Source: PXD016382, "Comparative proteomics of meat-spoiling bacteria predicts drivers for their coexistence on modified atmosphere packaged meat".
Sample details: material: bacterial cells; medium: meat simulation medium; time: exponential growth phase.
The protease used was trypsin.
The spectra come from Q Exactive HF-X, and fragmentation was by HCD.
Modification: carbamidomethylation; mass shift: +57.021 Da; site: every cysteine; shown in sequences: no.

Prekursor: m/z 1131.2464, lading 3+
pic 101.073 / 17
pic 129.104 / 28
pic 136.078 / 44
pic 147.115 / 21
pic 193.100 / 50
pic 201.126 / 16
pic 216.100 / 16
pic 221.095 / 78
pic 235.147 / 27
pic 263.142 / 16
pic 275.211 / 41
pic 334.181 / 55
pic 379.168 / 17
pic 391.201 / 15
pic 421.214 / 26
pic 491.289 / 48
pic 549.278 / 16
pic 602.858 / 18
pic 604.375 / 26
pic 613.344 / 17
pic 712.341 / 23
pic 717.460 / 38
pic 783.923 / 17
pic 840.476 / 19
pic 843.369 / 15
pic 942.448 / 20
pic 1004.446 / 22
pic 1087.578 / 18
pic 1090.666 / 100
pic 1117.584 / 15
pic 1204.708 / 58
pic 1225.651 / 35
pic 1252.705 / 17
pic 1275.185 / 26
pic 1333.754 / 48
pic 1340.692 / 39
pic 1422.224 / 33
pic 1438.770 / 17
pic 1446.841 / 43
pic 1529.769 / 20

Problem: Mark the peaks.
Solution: 147.115 y1 +K | 275.211 y2 +K | 491.289 y4 +TD | 604.375 y5 +I | 717.460 y6 +L | 1090.666 y9 +PYI | 1204.708 y10 +N | 602.858 y10^2 | 1333.754 y11 +E | 1446.841 y12 +L | 1225.651 y21^2 | 1275.185 y22^2 +V | 1340.692 y23^2 +M | 1422.224 y24^2 +Y | 1529.769 y26^2 +SQ | 221.095 b2 +GY | 334.181 b3 +L | 421.214 b4 +S | 549.278 b5 +Q | 712.341 b6 +Y | 942.448 b8 +MV | 129.104 y1-H2O | 193.100 a2 | 201.126 int(LS) | 216.100 int(SQ) | 379.168 int(SQY) | 101.073 Imm-Q | 136.078 Imm-Y

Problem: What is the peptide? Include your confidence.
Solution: GYLSQYMVTDNDKMEAVLENPYILITDKK (firm, 99%)

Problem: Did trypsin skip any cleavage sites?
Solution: 2 missed: after K13 and K28.

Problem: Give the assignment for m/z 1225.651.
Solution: The peak at m/z 1225.651 comes from y21^2, that is, the last 21 residues (TDNDKMEAVLENPYILITDKK), charge 2+.